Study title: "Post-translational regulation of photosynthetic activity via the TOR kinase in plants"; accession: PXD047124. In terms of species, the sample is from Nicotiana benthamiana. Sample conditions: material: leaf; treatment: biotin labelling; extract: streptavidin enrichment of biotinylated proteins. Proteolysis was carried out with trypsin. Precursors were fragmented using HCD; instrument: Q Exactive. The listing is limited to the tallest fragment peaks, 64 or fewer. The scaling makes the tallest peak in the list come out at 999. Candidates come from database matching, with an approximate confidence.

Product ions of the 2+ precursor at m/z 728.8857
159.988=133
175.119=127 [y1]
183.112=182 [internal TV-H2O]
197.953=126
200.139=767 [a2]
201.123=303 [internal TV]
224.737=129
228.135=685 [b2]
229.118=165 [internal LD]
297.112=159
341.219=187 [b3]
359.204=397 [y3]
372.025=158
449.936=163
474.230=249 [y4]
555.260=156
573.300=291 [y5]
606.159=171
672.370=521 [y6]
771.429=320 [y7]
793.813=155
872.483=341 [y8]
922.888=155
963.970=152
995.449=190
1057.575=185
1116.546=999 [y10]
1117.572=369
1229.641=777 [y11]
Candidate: NLLDETVVVDSPR (high, 99%)
Molecular formula: C62H105N17O23
Calculated mass: 1455.7569 Da
Explained intensity: 72%
Backbone bonds with an ion: 9 of 12
Measured neutral mass: 1455.757 Da